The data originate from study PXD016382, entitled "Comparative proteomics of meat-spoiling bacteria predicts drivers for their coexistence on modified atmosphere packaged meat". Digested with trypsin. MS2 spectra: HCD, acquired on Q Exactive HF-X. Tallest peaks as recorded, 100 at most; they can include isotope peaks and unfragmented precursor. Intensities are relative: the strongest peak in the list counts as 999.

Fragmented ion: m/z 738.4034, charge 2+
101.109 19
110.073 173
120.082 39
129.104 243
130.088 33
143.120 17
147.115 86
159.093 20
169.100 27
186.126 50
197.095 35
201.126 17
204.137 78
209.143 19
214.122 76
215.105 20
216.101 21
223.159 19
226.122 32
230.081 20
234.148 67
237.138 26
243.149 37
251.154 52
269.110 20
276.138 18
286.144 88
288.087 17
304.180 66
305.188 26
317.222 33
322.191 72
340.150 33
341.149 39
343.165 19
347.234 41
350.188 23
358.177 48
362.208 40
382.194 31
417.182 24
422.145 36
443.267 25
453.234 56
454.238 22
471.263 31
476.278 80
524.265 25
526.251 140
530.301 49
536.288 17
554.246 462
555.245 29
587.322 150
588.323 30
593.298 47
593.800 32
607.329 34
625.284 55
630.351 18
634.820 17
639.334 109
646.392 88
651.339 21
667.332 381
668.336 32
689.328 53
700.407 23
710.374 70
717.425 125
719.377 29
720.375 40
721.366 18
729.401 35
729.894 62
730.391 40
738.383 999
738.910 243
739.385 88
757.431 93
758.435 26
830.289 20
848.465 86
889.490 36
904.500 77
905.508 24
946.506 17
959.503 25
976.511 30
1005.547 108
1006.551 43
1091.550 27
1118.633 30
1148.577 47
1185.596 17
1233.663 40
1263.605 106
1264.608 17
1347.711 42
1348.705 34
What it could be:
1. KNDITFGIGPAGTGK [near certain, 99%]
PTMs: none
Molecular formula: C65H106N18O21
Calculated monoisotopic mass: 1474.7780 Da
Matched intensity: 28%
Backbone bonds with an ion: 13 of 14
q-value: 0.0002
Organism: Carnobacterium maltaromaticum
Observed mass: 1474.792 Da
Order taken from the database: P10-A11
What each peak is:
a1	101.109
F immonium	120.082
y1-H2O	129.104
y1-NH3	130.088
y1	147.115
y2-H2O	186.126
y2	204.137
GTG internal	216.101
b2-NH3	226.122
b2	243.149
y3	305.188
b3-NH3	341.149
NDI internal	343.165
b3	358.177
y4	362.208
a4	443.267
b4	471.263
y6	530.301
y7	587.322
y7 M+1	588.323
y8	700.407
b6	719.377
p-H2O²⁺	729.401
p-NH3²⁺	729.894
p-NH3²⁺ M+1	730.391
y9	757.431
y9 M+1	758.435
b8	889.490
y10	904.500
y10 M+1	905.508
b9	946.506
y11	1005.547
y11 M+1	1006.551
y12	1118.633
y13	1233.663
y14	1347.711
y14 M+1	1348.705